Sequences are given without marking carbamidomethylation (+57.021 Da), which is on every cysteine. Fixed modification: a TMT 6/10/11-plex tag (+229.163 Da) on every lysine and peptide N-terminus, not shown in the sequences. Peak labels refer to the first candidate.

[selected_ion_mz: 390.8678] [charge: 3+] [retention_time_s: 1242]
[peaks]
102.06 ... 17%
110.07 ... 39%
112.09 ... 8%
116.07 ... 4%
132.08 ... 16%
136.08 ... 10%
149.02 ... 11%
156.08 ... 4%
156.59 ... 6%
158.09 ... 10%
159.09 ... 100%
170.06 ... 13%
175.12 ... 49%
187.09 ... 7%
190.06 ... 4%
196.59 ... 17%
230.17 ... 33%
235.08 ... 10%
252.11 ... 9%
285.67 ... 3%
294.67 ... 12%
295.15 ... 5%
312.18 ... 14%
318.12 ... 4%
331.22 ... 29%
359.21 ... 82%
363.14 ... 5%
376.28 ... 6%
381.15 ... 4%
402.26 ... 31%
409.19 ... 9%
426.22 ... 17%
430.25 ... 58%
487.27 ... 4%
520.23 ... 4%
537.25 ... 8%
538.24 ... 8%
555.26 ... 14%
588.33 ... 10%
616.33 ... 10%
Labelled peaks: 175.12 (y1) | 312.18 (y2) | 156.59 (y2^2) | 426.22 (y3) | 555.26 (y4) | 359.21 (b1) | 430.25 (b2) | 616.33 (b3) | 158.09 (y1-NH3) | 295.15 (y2-NH3) | 409.19 (y3-NH3) | 537.25 (y4-H2O) | 538.24 (y4-NH3) | 331.22 (a1) | 402.26 (a2) | 588.33 (a3) | 252.11 (internal NH) | 363.14 (internal ENH-H2O) | 381.15 (internal ENH) | 102.06 (imm. E) | 110.07 (imm. H) | 112.09 (imm. R-NH3) | 159.09 (imm. W) | 230.17 (whole tag)
Proposed peptide: EAWENHR - 99%
Modified residues: only the fixed ones
Monoisotopic mass: 1169.5781 Da
Matched intensity: 82%
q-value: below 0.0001
From protein: Ubiquitin carboxyl-terminal hydrolase 4 (Usp4, P35123)
Residues: 434-440
Protein's organism: Mus musculus
Order not fixed by the main ion series: none

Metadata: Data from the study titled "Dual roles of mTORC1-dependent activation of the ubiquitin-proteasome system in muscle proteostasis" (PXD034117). Source species: Mus musculus. The sample: material: skeletal muscle. The protease here was trypsin. These spectra were measured on Q Exactive HF.